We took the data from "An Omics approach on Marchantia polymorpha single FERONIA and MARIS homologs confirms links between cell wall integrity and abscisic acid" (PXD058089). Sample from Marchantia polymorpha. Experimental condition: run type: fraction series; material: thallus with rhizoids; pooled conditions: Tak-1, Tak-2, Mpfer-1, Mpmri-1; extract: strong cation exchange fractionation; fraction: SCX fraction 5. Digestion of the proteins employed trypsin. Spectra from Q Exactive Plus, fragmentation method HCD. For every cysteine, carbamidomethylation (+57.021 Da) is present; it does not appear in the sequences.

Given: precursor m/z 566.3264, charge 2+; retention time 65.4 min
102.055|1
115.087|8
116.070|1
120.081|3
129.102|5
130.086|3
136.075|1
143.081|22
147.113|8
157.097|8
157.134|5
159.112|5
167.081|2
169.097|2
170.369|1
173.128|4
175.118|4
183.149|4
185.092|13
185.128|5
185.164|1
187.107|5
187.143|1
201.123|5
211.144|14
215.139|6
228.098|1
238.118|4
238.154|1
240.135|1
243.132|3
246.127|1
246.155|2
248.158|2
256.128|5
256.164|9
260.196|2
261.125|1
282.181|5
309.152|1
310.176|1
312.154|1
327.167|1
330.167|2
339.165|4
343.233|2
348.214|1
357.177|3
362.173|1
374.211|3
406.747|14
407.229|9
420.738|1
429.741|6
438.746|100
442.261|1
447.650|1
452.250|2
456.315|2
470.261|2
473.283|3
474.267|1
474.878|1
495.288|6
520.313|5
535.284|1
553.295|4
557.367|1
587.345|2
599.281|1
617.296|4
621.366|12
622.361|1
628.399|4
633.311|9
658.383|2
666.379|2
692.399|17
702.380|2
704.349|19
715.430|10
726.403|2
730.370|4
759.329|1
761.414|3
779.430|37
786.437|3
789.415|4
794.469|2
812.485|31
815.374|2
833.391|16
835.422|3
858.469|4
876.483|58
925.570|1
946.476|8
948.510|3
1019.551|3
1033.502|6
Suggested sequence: AALPSATIM(+15.99)IK
Reliability: 99%
Alternatives: none close
Mods: oxidation on M9; Elemental formula: C50H90N12O15S; Calculated mass: 1130.6369 Da; Mass error: +1.2 ppm; Matched intensity: 73%
Marked peaks:
  115.087 a2
  129.102 y1-H2O
  130.086 y1-NH3
  143.081 b2
  147.113 y1
  157.097 int PS-CO
  157.134 int AL-CO
  167.081 int PS-H2O
  183.149 int LP-CO
  185.092 int PS
  185.128 int AL
  187.143 int TI-CO
  211.144 int LP
  215.139 int TI
  238.118 int PSA-H2O
  238.154 b3-H2O
  256.128 int PSA
  256.164 b3
  260.196 y2
  261.125 int IM(+15.99)
  282.181 int ALP
  343.233 y3-CH4SO
  357.177 int PSAT
  362.173 int TIM(+15.99)
  406.747 y8-CH4SO²⁺
  407.229 y3
  429.741 y8-H2O²⁺
  438.746 y8²⁺
  456.315 y4-CH4SO
  470.261 int PSATI
  495.288 y9²⁺
  520.313 y4
  557.367 y5-CH4SO
  617.296 int PSATIM(+15.99)
  621.366 y5
  628.399 y6-CH4SO
  692.399 y6
  715.430 y7-CH4SO
  761.414 y7-H2O
  779.430 y7
  812.485 y8-CH4SO
  858.469 y8-H2O
  876.483 y8
  925.570 y9-CH4SO
Likely interfering peptide: VSLEACVQAR, charge 2, m/z 566.79; its peaks: y1 175.118, b2 187.107, y2 246.155, y3 374.211, y4 473.283, y5 633.311, y6 704.349, y7 833.391, y8 946.476, y9 1033.502